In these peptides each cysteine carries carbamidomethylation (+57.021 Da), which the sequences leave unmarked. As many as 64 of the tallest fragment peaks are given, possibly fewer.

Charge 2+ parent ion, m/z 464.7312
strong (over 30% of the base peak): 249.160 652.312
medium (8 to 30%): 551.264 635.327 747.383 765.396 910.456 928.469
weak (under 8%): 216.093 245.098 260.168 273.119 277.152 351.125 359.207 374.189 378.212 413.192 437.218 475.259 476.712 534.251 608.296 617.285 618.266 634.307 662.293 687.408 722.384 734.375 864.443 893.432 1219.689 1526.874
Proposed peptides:
- YLTNFDR | 0.99
Mods: none; Molecular formula: C42H61N11O13; Explained intensity: 59%; Bond coverage: 4 of 6; Order not fixed by the main ion series: F5-R7
Ion assignments: 249.160 = a2 | 273.119 = y2-NH3 | 437.218 = y3 | 551.264 = y4 | 634.307 = y5-H2O | 652.312 = y5 | 747.383 = y6-H2O | 765.396 = y6

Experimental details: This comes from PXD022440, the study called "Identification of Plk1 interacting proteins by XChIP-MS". The sample originates from Xenopus laevis. The sample: material: chromatin immunoprecipitate from sperm nuclei replicated in egg extract; extract: formaldehyde cross-linked chromatin immunoprecipitation, in-gel tryptic digest. The peptides result from digestion with trypsin. Instrument | TripleTOF 4600.